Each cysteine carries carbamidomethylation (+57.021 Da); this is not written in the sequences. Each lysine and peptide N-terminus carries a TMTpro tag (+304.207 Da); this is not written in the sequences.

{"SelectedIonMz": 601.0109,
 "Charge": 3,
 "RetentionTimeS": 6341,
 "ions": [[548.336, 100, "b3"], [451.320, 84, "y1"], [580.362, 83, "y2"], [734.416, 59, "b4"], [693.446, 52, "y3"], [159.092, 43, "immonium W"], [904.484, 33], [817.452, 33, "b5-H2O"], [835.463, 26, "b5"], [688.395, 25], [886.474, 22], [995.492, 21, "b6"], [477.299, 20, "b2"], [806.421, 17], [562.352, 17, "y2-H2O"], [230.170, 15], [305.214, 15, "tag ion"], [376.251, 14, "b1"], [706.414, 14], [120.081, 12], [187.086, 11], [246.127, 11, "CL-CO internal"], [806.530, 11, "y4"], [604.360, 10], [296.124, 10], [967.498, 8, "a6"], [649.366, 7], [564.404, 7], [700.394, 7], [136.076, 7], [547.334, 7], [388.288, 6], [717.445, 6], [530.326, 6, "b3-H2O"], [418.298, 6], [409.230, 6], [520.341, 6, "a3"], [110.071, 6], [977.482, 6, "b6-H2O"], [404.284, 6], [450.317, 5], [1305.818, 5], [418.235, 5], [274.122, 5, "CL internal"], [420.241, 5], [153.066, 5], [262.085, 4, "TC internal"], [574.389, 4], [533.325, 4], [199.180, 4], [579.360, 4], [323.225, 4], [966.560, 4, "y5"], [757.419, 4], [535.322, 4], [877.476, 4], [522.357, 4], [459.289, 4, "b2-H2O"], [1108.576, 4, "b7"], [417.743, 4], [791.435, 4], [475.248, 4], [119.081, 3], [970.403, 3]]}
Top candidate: ATAWTCLLEK - almost certain
Precursor error: +0.4 ppm | Backbone bonds with an ion: 9 of 9 | Measured neutral mass: 1800.011 Da

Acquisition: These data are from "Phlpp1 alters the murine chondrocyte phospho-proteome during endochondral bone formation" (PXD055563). The sample was prepared from Mus musculus. Sample details: material: chondrocytes; extract: total protein (unenriched); fraction: 05. Enzyme: trypsin. The instrument in this experiment was Orbitrap Fusion Lumos.